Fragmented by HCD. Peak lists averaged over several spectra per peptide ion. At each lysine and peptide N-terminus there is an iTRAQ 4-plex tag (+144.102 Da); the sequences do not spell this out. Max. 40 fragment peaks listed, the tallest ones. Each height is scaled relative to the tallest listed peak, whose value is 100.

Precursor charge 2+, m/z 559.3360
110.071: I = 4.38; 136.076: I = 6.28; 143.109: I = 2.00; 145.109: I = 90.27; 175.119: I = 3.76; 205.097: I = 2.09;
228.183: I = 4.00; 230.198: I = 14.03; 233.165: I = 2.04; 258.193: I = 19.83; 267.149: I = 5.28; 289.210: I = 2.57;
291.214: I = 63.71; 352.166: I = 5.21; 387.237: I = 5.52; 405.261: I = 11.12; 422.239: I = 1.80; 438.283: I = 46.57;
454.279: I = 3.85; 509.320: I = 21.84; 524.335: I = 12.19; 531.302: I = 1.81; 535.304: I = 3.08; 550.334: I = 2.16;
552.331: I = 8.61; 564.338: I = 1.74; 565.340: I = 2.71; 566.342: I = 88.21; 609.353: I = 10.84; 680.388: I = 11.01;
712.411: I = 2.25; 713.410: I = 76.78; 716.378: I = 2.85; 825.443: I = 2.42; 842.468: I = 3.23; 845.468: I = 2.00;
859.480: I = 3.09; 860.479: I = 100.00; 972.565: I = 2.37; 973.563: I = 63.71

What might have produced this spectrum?
IFFGAFK
Conf.: 99%

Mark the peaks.
y1: 291.214
y2: 438.283
y3: 509.320
y4: 566.342
y5: 713.410
y6: 860.479
b1: 258.193
b2: 405.261
b3: 552.331
b4: 609.353
b5: 680.388
a1: 230.198
a3: 524.335
precursor-H2O(2+): 550.334
int FG: 205.097
int FFG: 352.166
whole tag: 145.109

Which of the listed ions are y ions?
y1, y2, y3, y4, y5 and y6.

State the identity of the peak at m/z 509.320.
Peak at m/z 509.320, assigned y3: the last 3 residues (AFK), charge 1+.